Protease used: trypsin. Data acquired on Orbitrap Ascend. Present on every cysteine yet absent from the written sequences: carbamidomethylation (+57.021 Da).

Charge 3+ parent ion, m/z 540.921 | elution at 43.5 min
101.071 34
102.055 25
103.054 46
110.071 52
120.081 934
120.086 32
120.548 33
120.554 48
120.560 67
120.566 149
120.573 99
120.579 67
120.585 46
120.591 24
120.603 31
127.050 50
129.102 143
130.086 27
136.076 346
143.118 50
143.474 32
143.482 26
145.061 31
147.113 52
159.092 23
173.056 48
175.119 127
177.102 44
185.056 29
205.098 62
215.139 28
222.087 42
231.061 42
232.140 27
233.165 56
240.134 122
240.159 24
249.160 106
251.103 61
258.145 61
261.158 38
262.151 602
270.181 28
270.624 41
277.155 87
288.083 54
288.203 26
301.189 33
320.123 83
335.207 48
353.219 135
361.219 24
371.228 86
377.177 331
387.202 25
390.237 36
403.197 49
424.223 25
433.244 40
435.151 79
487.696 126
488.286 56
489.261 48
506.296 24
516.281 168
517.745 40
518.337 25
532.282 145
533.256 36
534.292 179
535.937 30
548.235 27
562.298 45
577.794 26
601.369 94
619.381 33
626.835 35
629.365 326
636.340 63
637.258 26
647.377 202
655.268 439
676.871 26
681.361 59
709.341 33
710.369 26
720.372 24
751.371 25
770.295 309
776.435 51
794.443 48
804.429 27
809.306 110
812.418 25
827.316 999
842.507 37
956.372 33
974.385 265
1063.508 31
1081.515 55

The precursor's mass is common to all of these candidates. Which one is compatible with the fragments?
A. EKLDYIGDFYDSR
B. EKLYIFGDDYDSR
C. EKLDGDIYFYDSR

Option B. Ion matches (b and y): 7 for A, 15 for B and 7 for C.

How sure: almost certain, 99%
Annotation: a1 102.055, imm F 120.081, b2-H2O^2 120.573, imm Y 136.076, internal GD-CO 145.061, internal GD 173.056, y1 175.119, internal FG-CO 177.102, internal FG 205.098, internal DD 231.061, internal IF-CO 233.165, b2-H2O 240.134, internal LY-CO 249.160, b2 258.145, internal IF 261.158, y2 262.151, y4^2 270.624, internal LY 277.155, internal GDD 288.083, internal FGD 320.123, b3-H2O 353.219, b3 371.228, y3 377.177, internal LYI 390.237, internal YIF 424.223, internal FGDD 435.151, y8^2 487.696, a4 506.296, b4-H2O 516.281, internal KLYI 518.337, b4 534.292, a5 619.381, b5-H2O 629.365, y5-H2O 637.258, b5 647.377, y5 655.268, y6 770.295, b6-H2O 776.435, b6 794.443, y7-H2O 809.306, y7 827.316, y8-H2O 956.372, y8 974.385, b9-H2O 1063.508, b9 1081.515